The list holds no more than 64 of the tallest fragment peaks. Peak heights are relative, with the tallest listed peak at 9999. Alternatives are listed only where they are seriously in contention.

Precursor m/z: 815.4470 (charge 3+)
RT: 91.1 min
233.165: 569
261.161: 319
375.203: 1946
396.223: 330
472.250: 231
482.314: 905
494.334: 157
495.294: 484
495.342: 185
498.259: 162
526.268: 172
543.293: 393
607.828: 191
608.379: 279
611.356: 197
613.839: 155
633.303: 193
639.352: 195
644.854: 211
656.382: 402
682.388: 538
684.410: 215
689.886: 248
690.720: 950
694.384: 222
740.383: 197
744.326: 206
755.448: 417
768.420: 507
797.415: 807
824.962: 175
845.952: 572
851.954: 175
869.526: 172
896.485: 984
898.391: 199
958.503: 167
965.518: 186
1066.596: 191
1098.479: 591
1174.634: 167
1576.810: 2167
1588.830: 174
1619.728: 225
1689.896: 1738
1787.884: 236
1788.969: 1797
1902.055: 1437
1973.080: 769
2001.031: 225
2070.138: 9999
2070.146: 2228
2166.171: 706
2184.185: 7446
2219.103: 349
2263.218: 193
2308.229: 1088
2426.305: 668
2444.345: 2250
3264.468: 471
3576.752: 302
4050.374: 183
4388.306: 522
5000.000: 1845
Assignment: FLNPALVLPHEFGIVDAEPLPR
How sure: 0.99
PTMs: none
Formula: C116H178N28O30
Calculated monoisotopic mass: 2443.3264 Da
Precursor mass error: -2.9 ppm
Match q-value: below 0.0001
Precursor neutral mass: 2443.319 Da
Order not shown by the fragments: F1-L2, H10-F12, G13-I14, P19-R22
Ions assigned:
233.165: a2
261.161: b2
375.203: b3
396.223: internal LNPA
472.250: b4
482.314: y4
494.334: internal PALVL
526.268: b5-NH3
543.293: b5
607.828: b11-NH3 2+
611.356: y5
639.352: b6-NH3
656.382: b6
682.388: y6
689.886: b12 2+
690.720: y19 3+
740.383: y13 2+
755.448: b7
797.415: y7
896.485: y8
1066.596: y10
1576.810: y14
1689.896: y15
1788.969: y16
1902.055: y17
1973.080: y18
2070.138: y19
2166.171: y20-H2O
2184.185: y20
2444.345: prec

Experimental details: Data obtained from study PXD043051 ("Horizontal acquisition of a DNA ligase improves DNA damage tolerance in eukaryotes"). Derived from Adineta vaga. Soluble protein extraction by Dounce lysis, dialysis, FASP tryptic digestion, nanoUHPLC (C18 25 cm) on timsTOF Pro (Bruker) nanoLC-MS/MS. Sample conditions: material: whole animal soluble protein extract. The digest was prepared with trypsin. Measured on timsTOF Pro.